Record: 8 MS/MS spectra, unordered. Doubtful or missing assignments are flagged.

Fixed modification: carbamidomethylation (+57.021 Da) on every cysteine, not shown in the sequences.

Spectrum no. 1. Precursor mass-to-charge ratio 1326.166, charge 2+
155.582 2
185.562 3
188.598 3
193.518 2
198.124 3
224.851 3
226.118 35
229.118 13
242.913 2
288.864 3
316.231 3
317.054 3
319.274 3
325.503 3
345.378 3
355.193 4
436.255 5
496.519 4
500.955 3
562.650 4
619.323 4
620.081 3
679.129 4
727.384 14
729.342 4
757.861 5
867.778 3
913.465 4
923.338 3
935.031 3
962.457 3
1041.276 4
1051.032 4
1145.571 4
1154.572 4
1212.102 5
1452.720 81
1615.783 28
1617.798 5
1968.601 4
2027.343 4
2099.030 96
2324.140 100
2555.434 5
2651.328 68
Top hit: VEVPQPLSWYPEELAWHTNLSR (fairly confident)
Elemental formula: C123H179N31O35 | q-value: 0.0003 | Source protein: RNA cytosine C(5)-methyltransferase NSUN2 (Nsun2, Q1HFZ0) | Stretches of unproven order: V1-E2, P4-Q5, P6-W9, P11-A15, H17-R22
Identified fragments:
ion	m/z
y_6	727.384
y_7 +W	913.465
y_12	1452.720
y_13 +Y	1615.783
y_17	2099.030
y_19 +PQ	2324.140
y_20^2 +V	1212.102
b_2 +VE	229.118
p	2651.328
int. PQ-CO	198.124
int. PQ	226.118
int. PQPL	436.255

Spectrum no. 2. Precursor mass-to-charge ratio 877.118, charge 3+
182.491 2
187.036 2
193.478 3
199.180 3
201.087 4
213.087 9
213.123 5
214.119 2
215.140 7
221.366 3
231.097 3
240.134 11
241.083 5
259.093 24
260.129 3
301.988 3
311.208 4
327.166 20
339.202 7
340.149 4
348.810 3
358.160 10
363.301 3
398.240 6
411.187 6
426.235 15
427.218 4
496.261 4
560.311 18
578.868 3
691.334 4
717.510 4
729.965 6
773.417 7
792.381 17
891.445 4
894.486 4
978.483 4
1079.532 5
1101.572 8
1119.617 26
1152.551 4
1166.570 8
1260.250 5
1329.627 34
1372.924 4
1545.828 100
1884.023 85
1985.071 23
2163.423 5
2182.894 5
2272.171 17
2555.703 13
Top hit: EEVASETPAAVPDITPPAPDRPIEK (fairly confident)
Elemental formula: C115H185N29O41 | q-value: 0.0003 | Source protein: Protein CASC3 (Casc3, Q8K3W3) | Stretches of unproven order: A4-E6, P8-V11, P12-T15, P16-K25
Identified fragments:
ion	m/z
y_10	1119.617
y_10^2	560.311
y_14	1545.828
y_14^2	773.417
y_18	1884.023
y_19 +T	1985.071
y_22 +ASE	2272.171
b_2 +EE	259.093
b_3 +V	358.160
b_2-H2O	241.083
b_3-H2O	340.149
b_4-H2O	411.187
a_2	231.097
int. PD	213.087
int. IT	215.140
int. PAA	240.134
int. PAAV	339.202
int. PDIT	427.218

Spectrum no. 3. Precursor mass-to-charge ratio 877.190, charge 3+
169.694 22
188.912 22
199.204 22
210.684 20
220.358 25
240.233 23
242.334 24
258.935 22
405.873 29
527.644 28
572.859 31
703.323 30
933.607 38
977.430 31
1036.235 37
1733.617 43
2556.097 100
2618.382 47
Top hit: RPITVHFGQVRPPRPHVVRRPK (tentative)
Identified fragments:
ion	m/z
y_9^2	572.859

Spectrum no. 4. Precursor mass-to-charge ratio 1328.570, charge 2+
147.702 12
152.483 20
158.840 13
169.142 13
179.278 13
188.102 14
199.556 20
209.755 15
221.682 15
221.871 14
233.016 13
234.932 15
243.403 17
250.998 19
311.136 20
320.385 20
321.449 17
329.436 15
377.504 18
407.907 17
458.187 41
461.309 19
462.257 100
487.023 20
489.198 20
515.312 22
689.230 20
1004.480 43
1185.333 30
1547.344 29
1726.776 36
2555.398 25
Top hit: (+42.01)-AASGESGASGGGGSTEEAFMTFYSEVK (tentative)
Identified fragments:
ion	m/z
y_4	462.257
y_8	1004.480
b_5	458.187
b_4-H2O	311.136

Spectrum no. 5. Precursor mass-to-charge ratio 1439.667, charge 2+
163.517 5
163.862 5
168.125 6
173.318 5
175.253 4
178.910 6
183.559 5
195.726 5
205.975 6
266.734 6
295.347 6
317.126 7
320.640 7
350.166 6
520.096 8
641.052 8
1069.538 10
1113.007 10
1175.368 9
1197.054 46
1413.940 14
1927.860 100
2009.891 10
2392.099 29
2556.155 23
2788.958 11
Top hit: MGQAVPAPAGAPPGGQPDYSAAWAEYYR (tentative)
Identified fragments:
ion	m/z
y_17	1927.860
y_23	2392.099
b_3 +MGQ	317.126

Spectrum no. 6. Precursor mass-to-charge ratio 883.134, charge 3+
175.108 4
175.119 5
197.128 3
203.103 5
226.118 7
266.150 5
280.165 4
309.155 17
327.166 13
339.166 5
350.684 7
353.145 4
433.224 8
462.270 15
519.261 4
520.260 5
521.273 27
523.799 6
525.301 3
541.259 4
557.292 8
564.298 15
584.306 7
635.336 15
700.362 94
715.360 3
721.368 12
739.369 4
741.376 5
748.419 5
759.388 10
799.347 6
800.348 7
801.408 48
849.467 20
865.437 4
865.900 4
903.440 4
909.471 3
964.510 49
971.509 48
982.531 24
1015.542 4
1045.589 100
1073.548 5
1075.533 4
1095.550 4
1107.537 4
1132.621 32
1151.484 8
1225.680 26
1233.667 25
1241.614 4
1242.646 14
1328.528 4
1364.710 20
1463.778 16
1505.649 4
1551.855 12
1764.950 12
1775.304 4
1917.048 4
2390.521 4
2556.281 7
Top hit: TTPSATSLPQTVVMTSPVTLASQTTK (fairly confident)
Elemental formula: C113H195N29O41S | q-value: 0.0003 | Source protein: Cyclic AMP-dependent transcription factor ATF-1 (Atf1, P81269) | Stretches of unproven order: P3-L8, P9-V12, P17-V18, S22-Q23, T24-K26
Identified fragments:
ion	m/z
y_3^2 +TTK	175.108
y_5 +SQ	564.298
y_6 +A	635.336
y_7 +L	748.419
y_8 +T	849.467
y_10 +PV	1045.589
y_11 +S	1132.621
y_12 +T	1233.667
y_13 +M	1364.710
y_14 +V	1463.778
b_2 +TT	203.103
b_8	759.388
b_6-H2O	541.259
b_8-H2O	741.376
int. PQT-H2O	309.155
int. PQT	327.166
int. PQTVV	525.301
int. PSATSL	557.292

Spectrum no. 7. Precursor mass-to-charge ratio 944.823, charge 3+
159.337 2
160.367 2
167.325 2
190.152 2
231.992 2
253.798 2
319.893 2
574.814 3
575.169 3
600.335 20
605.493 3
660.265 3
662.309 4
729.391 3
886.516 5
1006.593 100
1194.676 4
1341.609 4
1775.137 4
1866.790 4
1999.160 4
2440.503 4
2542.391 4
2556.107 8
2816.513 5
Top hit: SPDEPSTPGTVVSSPSISTPPIVPDIQK (tentative)
Identified fragments:
ion	m/z
y_5	600.335
y_9	1006.593
y_11 +ST	1194.676
b_14	1341.609

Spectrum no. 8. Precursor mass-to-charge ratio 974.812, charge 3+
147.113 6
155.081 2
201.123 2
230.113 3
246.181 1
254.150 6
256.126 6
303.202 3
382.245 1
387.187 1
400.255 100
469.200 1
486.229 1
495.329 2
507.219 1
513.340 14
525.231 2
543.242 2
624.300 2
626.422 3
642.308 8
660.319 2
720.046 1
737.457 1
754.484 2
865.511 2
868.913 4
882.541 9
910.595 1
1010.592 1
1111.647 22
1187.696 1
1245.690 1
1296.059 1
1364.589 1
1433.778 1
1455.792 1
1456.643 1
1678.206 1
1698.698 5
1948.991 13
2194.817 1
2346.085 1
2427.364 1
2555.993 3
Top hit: SSVGETVYGGSDELSDDITQQQLLPGVK (fairly confident)
Elemental formula: C124H200N32O49 | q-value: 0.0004 | Source protein: Transcription elongation factor SPT5 (Supt5h, O55201) | Stretches of unproven order: S1-V7, Y8-D17
Identified fragments:
ion	m/z
y_1 +K	147.113
y_2 +V	246.181
y_3 +G	303.202
y_4 +P	400.255
y_5 +L	513.340
y_6 +L	626.422
y_7 +Q	754.484
y_8 +Q	882.541
y_9 +Q	1010.592
y_10 +T	1111.647
b_7	660.319
b_17	1698.698
y_4-H2O	382.245
y_7-NH3	737.457
y_8-NH3	865.511
b_3-H2O	256.126
b_6-H2O	543.242
b_7-H2O	642.308
int. PG	155.081
int. TV	201.123
int. TQ	230.113
int. PGV	254.150
int. VGET	387.187
int. TQQQ	486.229

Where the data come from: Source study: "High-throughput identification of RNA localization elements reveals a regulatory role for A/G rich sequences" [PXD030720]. Source species: Mus musculus. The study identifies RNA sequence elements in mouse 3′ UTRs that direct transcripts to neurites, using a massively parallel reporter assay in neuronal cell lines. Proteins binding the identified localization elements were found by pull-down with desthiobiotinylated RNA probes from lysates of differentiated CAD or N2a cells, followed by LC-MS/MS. For digestion, trypsin was used. Which instrument? Q Exactive HF. Processing: isotope clusters collapsed and converted to charge 1; other peaks left as measured.